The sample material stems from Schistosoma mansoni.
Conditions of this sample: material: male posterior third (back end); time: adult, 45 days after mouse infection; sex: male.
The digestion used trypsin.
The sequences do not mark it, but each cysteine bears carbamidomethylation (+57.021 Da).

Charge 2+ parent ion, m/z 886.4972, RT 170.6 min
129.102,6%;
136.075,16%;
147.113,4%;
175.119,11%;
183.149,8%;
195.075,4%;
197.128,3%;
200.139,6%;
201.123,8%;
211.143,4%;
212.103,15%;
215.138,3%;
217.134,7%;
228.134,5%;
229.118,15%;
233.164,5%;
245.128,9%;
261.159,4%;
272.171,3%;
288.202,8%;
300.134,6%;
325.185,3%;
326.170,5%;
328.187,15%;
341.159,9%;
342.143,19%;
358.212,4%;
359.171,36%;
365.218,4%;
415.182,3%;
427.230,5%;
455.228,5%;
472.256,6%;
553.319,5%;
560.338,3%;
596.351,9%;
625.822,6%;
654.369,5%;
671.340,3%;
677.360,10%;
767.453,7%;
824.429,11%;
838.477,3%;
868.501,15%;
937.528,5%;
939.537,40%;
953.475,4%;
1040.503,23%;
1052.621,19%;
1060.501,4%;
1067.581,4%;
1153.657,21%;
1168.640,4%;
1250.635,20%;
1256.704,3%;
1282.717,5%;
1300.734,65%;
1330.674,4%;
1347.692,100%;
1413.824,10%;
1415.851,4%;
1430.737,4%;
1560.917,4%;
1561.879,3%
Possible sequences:
1. NPFIFTIATLTGHAIR: 99%
Elemental formula: C83H130N22O21
Intensity explained: 50%
Observed mass: 1770.980 Da
What each peak is: 175.119 -> y1; 195.075 -> b2-NH3; 197.128 -> int. TI-H2O; 212.103 -> b2; 215.138 -> int. TI; 217.134 -> int. PF-CO; 233.164 -> int. FI-CO; 245.128 -> int. PF; 261.159 -> int. FI; 288.202 -> y2; 341.159 -> b3-H2O; 342.143 -> b3-NH3; 358.212 -> int. PFI; 359.171 -> b3; 455.228 -> b4-NH3; 472.256 -> b4; 553.319 -> y5; 654.369 -> y6; 767.453 -> y7; 868.501 -> y8; 939.537 -> y9; 1052.621 -> y10; 1153.657 -> y11; 1282.717 -> y12-H2O; 1300.734 -> y12; 1413.824 -> y13